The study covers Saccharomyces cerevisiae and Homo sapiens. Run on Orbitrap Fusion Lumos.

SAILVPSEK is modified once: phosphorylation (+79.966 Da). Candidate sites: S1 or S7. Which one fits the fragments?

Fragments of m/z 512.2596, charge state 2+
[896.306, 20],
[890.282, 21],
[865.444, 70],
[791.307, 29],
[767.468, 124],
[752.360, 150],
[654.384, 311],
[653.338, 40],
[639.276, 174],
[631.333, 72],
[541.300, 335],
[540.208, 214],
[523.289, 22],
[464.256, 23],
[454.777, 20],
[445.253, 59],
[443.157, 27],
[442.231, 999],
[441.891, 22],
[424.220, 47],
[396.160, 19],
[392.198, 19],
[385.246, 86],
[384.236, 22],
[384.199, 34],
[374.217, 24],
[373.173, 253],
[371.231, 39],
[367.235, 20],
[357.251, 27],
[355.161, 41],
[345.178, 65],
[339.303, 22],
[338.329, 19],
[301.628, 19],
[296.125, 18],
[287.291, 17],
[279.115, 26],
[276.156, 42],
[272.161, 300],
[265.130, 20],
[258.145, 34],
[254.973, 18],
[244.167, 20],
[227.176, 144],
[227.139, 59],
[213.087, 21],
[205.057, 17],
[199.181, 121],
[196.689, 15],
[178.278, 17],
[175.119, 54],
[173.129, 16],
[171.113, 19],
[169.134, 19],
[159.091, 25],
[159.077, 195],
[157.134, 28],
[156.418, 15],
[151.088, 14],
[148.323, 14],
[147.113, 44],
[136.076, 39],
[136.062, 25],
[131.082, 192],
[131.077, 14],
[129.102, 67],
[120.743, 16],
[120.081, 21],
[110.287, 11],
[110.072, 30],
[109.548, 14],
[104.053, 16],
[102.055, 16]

A modification at S7 accounts for b2 at 159.077, b3 at 272.161 and y4 at 540.208, whereas one at S1 does not. S7 carries the modification: SAILVPS[Phospho]EK.

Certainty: almost certain, 99%
Fragment assignments: 442.23 [y4-H3PO4]; 541.30 [y5-H3PO4]; 654.38 [y6-H3PO4]; 272.16 [b3]; 540.21 [y4]; 159.08 [b2]; 131.08 [a2]; 639.28 [y5]; 752.36 [y6]; 227.18 [internal-IL]; 767.47 [y7-H3PO4]; 199.18 [internal-IL-CO]; 385.25 [b4]; 865.44 [y7]; 129.10 [y1-H2O]; 345.18 [y3-H3PO4]; 424.22 [y7-H2O(2+)]; 147.11 [y1]; 276.16 [y2]; 258.15 [y2-H2O]; 357.25 [a4]; 443.16 [y3]; 384.24 [y7-H3PO4(2+)]; 244.17 [a3]; 367.24 [b4-H2O]; 102.06 [immonium E]